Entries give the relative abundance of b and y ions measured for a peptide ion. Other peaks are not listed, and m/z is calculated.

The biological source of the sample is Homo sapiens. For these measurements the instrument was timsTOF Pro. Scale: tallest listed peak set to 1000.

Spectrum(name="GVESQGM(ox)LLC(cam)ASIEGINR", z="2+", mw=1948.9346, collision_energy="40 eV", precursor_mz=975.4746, peaks=[(286.140, 525, "b3"), (289.162, 470, "y2"), (373.172, 520, "b4"), (459.267, 584, "y4"), (501.230, 569, "b5"), (558.252, 619, "b6"), (588.310, 1000, "y5"), (701.394, 272, "y6"), (788.426, 54, "y7"), (818.371, 218, "b8"), (859.463, 371, "y8"), (931.455, 658, "b9"), (1019.494, 560, "y9"), (1091.486, 109, "b10"), (1132.578, 238, "y10"), (1162.523, 386, "b11"), (1245.662, 337, "y11"), (1362.639, 198, "b13"), (1392.697, 346, "y12"), (1449.719, 277, "y13")])

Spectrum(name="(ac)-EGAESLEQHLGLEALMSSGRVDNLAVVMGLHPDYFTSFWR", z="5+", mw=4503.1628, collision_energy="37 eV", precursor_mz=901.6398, peaks=[(629.278, 456, "b6"), (718.339, 440, "b13²⁺"), (810.399, 536, "b15²⁺"), (828.885, 528, "y13²⁺"), (878.419, 1000, "y14²⁺")])

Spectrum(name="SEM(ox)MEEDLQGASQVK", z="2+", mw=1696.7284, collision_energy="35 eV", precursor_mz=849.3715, peaks=[(461.272, 688, "y4"), (495.158, 927, "b4"), (589.330, 1000, "y6"), (717.389, 396, "y7"), (1074.543, 865, "y10"), (1109.413, 990, "b9"), (1203.585, 615, "y11")])

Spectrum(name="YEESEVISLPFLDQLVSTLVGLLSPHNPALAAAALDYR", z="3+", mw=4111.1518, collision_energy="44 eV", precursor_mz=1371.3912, peaks=[(338.182, 706, "y2"), (422.156, 832, "b3"), (638.230, 639, "b5"), (737.299, 630, "b6"), (779.405, 689, "y7"), (783.905, 529, "y15²⁺"), (840.447, 681, "y16²⁺"), (850.383, 664, "b7"), (850.442, 336, "y8"), (925.500, 1000, "y18²⁺"), (937.415, 748, "b8"), (1050.499, 605, "b9"), (1131.616, 235, "y11"), (1147.552, 538, "b10"), (1175.150, 1000, "y23²⁺"), (1231.692, 882, "y24²⁺"), (1295.721, 697, "y25²⁺"), (1407.704, 395, "b12")])

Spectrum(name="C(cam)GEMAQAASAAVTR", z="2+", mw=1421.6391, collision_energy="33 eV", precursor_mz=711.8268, peaks=[(218.059, 252, "b2"), (276.167, 308, "y2"), (347.102, 735, "b3"), (375.235, 245, "y3"), (446.272, 188, "y4"), (478.142, 178, "b4"), (517.309, 279, "y5"), (549.180, 382, "b5"), (604.341, 176, "y6"), (675.378, 286, "y7"), (677.238, 284, "b6"), (746.416, 1000, "y8"), (748.275, 341, "b7"), (819.312, 216, "b8"), (874.474, 103, "y9"), (906.344, 176, "b9"), (945.511, 438, "y10"), (1048.419, 130, "b11"), (1076.552, 147, "y11"), (1147.487, 115, "b12"), (1205.594, 149, "y12")])

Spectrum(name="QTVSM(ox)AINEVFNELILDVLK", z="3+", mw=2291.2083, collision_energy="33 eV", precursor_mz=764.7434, peaks=[(474.292, 579, "y4"), (563.249, 743, "b5"), (587.376, 686, "y5"), (602.353, 1000, "y10²⁺"), (634.286, 336, "b6"), (700.460, 600, "y6"), (747.371, 379, "b7"), (813.544, 157, "y7"), (861.413, 450, "b8"), (942.587, 64, "y8"), (990.456, 393, "b9"), (1056.630, 671, "y9"), (1203.698, 729, "y10"), (1302.767, 350, "y11")])

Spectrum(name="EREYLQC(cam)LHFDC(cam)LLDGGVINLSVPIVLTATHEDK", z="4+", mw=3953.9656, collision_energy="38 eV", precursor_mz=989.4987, peaks=[(612.335, 970, "y11²⁺"), (746.338, 607, "b11²⁺"), (801.374, 355, "y7"), (818.949, 1000, "y15²⁺"), (826.353, 852, "b12²⁺"), (914.458, 452, "y8"), (939.437, 682, "b14²⁺"), (996.951, 348, "b15²⁺"), (1053.972, 667, "b17²⁺"), (1103.506, 444, "b18²⁺"), (1223.663, 593, "y11"), (1229.573, 467, "b9"), (1409.763, 689, "y13")])

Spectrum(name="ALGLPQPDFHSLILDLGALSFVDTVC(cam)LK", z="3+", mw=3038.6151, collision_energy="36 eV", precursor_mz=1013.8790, peaks=[(519.296, 612, "y4"), (735.371, 672, "y6"), (751.922, 336, "b14²⁺"), (809.435, 1000, "b15²⁺"), (834.439, 190, "y7"), (986.549, 371, "b19²⁺"), (1030.065, 207, "b20²⁺"), (1068.539, 715, "y9"), (1181.623, 336, "y10")])

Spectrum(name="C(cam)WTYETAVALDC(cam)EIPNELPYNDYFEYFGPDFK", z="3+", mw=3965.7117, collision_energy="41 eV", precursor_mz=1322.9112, peaks=[(506.261, 918, "y4"), (563.282, 632, "y5"), (710.351, 734, "y6"), (740.271, 1000, "b5"), (873.414, 551, "y7"), (901.391, 734, "y14²⁺"), (912.356, 510, "b7"), (957.933, 979, "y15²⁺"), (1011.424, 418, "b8"), (1082.461, 979, "b9"), (1128.002, 510, "y18²⁺"), (1478.655, 643, "y24²⁺")])

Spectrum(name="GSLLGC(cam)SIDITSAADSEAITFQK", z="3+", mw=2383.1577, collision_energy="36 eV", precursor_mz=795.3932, peaks=[(258.145, 811, "b3"), (275.171, 636, "y2"), (371.229, 384, "b4"), (422.240, 475, "y3"), (428.250, 559, "b5"), (523.287, 580, "y4"), (555.277, 1000, "y10²⁺"), (588.281, 678, "b6"), (636.372, 350, "y5"), (675.313, 566, "b7"), (707.409, 545, "y6"), (788.397, 727, "b8"), (798.891, 671, "y15²⁺"), (836.451, 622, "y7"), (903.424, 350, "b9"), (923.483, 958, "y8"), (1007.475, 329, "y19²⁺"), (1016.508, 259, "b10"), (1038.510, 329, "y9"), (1064.017, 336, "y20²⁺"), (1109.547, 371, "y10"), (1117.556, 636, "b11"), (1120.559, 447, "y21²⁺"), (1180.584, 503, "y11"), (1204.588, 84, "b12"), (1267.616, 175, "y12")])

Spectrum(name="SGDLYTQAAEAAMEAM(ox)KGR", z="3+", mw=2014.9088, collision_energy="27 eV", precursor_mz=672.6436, peaks=[(536.235, 340, "b5"), (590.776, 1000, "y11²⁺"), (690.324, 180, "y13²⁺"), (707.350, 496, "y6"), (740.848, 612, "y14²⁺"), (836.378, 992, "b8"), (838.391, 172, "y7"), (892.895, 620, "b17²⁺"), (907.416, 668, "b9"), (1178.532, 116, "b12")])